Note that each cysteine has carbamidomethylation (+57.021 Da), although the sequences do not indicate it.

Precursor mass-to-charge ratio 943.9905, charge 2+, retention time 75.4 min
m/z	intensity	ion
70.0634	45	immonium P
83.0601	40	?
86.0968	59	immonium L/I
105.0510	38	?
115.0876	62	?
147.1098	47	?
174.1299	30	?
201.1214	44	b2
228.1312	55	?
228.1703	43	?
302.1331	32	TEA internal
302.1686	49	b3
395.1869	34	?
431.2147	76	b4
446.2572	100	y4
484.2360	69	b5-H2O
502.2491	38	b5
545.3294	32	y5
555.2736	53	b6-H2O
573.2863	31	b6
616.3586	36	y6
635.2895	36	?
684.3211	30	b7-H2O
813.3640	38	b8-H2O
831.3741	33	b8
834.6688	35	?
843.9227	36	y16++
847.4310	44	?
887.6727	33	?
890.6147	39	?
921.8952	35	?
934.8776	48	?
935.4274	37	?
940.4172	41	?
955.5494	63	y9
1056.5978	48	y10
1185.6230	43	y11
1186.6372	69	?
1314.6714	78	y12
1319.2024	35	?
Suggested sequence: SITEAAEETPELAVALDK
Confidence: secure
Competing matches: n/a
Modified residues: none
Formula: C81H135N19O32
Calculated monoisotopic mass: 1885.9521 Da
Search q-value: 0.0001
Protein match: Ribulose bisphosphate carboxylase (rbcL, I3R375)
Taxon: Haloferax mediterranei
Precursor neutral mass: 1885.966 Da
Order not shown by the fragments: S1-I2, P10-L12, A15-K18

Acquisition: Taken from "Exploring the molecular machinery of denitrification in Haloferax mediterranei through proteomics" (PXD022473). Sampled organism(s): Haloferax mediterranei ATCC 33500. Sample conditions: strain: R-4 (ATCC 33500); material: membrane fraction (detergent micelles); genotype: wild type; treatment: anaerobic with 50 mM nitrate (denitrifying); time: 6 days anaerobic incubation; medium: 20% salt water with 0.5% yeast extract; extract: Triton X-100 solubilised membrane proteins; method: reversed-phase peptide LC, positive ESI QTOF, Auto MS/MS. The peptides result from digestion with trypsin. Frag. method: CID.